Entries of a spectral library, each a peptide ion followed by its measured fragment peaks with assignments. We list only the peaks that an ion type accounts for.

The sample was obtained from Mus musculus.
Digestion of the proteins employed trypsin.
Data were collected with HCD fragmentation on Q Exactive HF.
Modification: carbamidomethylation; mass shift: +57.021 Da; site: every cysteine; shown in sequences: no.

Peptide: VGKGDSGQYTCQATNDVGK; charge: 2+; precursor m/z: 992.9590
1700.691:52 (y16)
1682.705:67 (b16)
1528.667:46 (y14)
1441.622:48 (y13)
1256.551:100 (y11)
1093.490:60 (y10)
984.450:92 (parent-NH3^2)
983.954:47 (parent-H2O^2)
975.448:90 (b10-H2O)
943.428:43 (y18^2)
892.416:44 (b9)
729.355:38 (b8)
704.360:51 (y7)
633.320:51 (y6)
457.242:72 (b5)
418.231:47 (y4)
303.204:62 (y3)
204.134:87 (y2)
186.123:62 (y2-H2O)
147.112:39 (y1)
Reliability: 0.99